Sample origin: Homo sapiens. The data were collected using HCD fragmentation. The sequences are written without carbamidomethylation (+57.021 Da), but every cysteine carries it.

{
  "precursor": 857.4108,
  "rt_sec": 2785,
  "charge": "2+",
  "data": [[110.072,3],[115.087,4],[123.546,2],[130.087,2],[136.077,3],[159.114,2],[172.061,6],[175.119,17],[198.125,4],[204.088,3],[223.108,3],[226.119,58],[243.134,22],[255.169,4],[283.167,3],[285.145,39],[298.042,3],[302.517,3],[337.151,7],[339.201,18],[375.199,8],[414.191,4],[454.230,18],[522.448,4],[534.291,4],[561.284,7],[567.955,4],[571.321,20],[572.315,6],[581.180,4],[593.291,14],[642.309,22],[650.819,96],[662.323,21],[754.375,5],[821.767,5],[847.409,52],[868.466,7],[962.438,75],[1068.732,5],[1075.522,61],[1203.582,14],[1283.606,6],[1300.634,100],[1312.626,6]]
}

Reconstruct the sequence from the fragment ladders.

For the precursor at m/z 857.4108 in charge state 2+, the neutral mass is 1712.807 Da.

y series read C-terminus first; origin at water plus a proton (19.018):
y1 175.119: +156.101 = R
y3 375.199: +200.080 = possibly A + E
y4 561.284: +186.085 = W
y5 662.323: +101.039 = T
y7 847.409: +185.086 = possibly A + N, or G + Q
y8 962.438: +115.029 = D
y9 1075.522: +113.084 = L/I
y10 1203.582: +128.060 = Q
y11 1300.634: +97.052 = P
MH+ minus the last y ion: 413.18 = an unresolved gap

From the N-terminus, the b series, with one proton (1.007) as its origin:
b(n) 172.061: +171.054 = possibly G + N
b(n) 285.145: +113.084 = L/I
b(n) 414.191: +129.046 = E

That gives [171.054 Da]LEPQLD[185.086 Da]TW[200.080 Da]R; these steps do not settle the rest. L = Leu or Ile.

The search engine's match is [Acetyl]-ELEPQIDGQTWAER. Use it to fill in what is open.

- [Acetyl]-E: calculated 171.053, observed 171.054
- GQ: calculated 185.080, observed 185.086
- AE: calculated 200.080, observed 200.080
The whole peptide comes to 1712.801 Da, against 1712.807 measured.

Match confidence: 0.99
Identified fragments:
m/z 172.061: b1
m/z 175.119: y1
m/z 198.125: internal PQ-CO
m/z 226.119: internal PQ
m/z 243.134: internal LE
m/z 285.145: b2
m/z 375.199: y3
m/z 414.191: b3
m/z 454.230: internal PQID
m/z 561.284: y4
m/z 593.291: y10-H2O²⁺
m/z 642.309: y11-NH3²⁺
m/z 650.819: y11²⁺
m/z 662.323: y5
m/z 847.409: y7
m/z 962.438: y8
m/z 1075.522: y9
m/z 1203.582: y10
m/z 1283.606: y11-NH3
m/z 1300.634: y11